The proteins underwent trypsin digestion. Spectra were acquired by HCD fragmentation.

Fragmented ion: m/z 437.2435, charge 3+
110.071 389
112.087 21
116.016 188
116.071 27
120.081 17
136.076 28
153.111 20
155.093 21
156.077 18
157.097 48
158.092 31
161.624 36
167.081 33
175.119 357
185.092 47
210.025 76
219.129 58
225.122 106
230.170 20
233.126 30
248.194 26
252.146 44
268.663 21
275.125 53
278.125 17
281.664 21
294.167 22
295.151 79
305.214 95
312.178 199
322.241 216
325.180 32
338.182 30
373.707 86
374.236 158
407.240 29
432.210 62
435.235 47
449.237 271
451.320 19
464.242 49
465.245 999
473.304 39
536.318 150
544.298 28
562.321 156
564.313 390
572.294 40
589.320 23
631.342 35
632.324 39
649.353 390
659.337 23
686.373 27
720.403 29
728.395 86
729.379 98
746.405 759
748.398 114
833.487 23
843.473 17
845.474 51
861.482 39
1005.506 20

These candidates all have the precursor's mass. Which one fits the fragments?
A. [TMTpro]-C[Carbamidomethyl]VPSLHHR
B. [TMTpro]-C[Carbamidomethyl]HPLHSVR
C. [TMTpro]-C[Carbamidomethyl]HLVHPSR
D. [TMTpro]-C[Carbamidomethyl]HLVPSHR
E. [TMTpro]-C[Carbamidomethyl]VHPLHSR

Pick A, [TMTpro]-C[Carbamidomethyl]VPSLHHR.

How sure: 99%
Peak identities: y1 = 175.119, y2 = 312.178, y3 = 449.237, y3^2 = 225.122, y4 = 562.321, y4^2 = 281.664, y5 = 649.353, y5^2 = 325.180, y6 = 746.405, y6^2 = 373.707, y7 = 845.474, b1 = 465.245, b2 = 564.313, b4 = 748.398, b5 = 861.482, y1-NH3 = 158.092, y2-H2O = 294.167, y2-NH3 = 295.151, y3-NH3 = 432.210, y5-H2O = 631.342, y5-NH3 = 632.324, y6-H2O = 728.395, y6-NH3 = 729.379, b5-H2O = 843.473, a2 = 536.318, a4 = 720.403, a5 = 833.487, internal-PS-CO = 157.097, internal-PS-H2O = 167.081, internal-PS = 185.092, internal-HH = 275.125, internal-SLH = 338.182, internal-PSLH = 435.235, internal-PSLHH = 572.294, imm H = 110.071, imm R-NH3 = 112.087, whole tag = 305.214